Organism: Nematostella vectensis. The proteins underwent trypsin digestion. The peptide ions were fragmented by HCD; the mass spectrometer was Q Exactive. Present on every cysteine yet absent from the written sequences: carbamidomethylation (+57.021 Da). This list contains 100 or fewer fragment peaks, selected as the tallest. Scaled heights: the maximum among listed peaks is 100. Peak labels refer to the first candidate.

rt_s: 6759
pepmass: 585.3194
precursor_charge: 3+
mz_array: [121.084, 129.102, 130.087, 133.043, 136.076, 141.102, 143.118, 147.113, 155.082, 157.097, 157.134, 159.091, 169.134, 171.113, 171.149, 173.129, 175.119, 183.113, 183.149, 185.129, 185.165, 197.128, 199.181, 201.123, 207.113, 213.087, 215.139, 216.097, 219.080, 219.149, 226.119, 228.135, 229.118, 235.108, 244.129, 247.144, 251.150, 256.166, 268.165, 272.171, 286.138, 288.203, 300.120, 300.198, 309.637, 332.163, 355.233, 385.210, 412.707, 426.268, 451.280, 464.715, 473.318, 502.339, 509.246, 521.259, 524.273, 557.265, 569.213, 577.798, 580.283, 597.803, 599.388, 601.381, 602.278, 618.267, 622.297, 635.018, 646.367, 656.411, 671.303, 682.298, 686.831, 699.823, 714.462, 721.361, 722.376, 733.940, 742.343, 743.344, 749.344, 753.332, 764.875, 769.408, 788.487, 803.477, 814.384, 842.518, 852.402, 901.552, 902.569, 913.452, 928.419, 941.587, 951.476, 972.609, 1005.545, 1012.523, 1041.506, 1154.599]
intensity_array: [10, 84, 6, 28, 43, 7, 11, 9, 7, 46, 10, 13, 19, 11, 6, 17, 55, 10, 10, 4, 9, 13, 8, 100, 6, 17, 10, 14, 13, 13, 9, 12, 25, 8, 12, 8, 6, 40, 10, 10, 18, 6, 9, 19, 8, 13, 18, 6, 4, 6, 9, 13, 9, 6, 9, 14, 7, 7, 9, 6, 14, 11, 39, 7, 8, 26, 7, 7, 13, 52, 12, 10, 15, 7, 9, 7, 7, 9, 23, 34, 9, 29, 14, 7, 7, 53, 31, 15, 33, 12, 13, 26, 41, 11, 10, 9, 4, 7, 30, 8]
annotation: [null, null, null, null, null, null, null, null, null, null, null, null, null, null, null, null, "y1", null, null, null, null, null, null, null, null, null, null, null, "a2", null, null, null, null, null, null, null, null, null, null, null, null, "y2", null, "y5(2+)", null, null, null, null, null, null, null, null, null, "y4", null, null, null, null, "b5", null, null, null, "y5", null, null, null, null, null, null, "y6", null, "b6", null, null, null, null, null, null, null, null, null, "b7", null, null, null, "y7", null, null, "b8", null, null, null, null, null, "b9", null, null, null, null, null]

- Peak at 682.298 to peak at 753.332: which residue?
  Observed difference: 71.034. Matching residue: alanine (A). Residue mass: 71.037.

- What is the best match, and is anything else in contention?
  MDAHNLAVVFGPTLLR (confidence 0.99)

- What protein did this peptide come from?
  Uncharacterized protein (NEMVEDRAFT_v1g88221, A7RNI7), residues 572 to 587.

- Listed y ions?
  y1, y2, y4, y5, y6 and y7.

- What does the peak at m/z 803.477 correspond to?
  mz=803.477; ion=y7; description=the last 7 residues (FGPTLLR), charge 1+

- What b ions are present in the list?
  b5, b6, b7, b8 and b9.